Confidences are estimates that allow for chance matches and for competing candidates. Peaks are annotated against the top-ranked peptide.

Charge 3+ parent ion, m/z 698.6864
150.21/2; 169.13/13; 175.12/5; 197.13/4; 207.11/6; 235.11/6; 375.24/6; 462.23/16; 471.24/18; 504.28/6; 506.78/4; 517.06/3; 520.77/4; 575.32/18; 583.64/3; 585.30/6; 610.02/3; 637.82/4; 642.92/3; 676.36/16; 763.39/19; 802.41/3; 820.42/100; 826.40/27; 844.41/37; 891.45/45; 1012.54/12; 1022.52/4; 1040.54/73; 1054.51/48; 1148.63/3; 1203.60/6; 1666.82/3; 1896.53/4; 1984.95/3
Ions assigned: 175.12 y1 +R, 375.24 y3 +SL, 504.28 y4 +E, 575.32 y5 +A, 676.36 y6 +T, 763.39 y7 +S, 820.42 y8 +G, 891.45 y9 +A, 1054.51 y10 +Y, 585.30 b5, 844.41 b8 +TAS, 471.24 b9²⁺ +P, 1040.54 b10 +V, 520.77 b10²⁺, 1203.60 b11 +Y, 637.82 b12²⁺ +A, 802.41 y8-H2O, 826.40 b8-H2O, 462.23 b9-H2O²⁺, 1022.52 b10-H2O, 1012.54 a10, 169.13 internal-PV-CO, 197.13 internal-PV, 207.11 internal-YA-CO, 235.11 internal-YA
ID: ELARN(+0.98)TASPVYAGSTAESLR (probable, 95%)
Modifications: deamidation on N5; Formula: C88H144N26O33; Intensity explained: 94%; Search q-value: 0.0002; Source protein: Phycobilisome 32.1 kDa linker polypeptide, phycocyanin-associated, rod 2 (cpcC2, P73204); Observed mass: 2093.037 Da; Stretches of unproven order: E1-N5, T6-S8, S18-L19

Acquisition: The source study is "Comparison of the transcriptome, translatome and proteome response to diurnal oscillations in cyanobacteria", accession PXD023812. Sample from Synechocystis sp. PCC 6803 substr. GT-I. Recorded for this sample: strain: PCC 6803 substrain GT-I; material: cells; medium: BG-11; setting: turbidostat photobioreactor, artificial day-night light regime, 7% CO2. For digestion, trypsin was used. Which instrument and fragmentation? Q Exactive HF and HCD.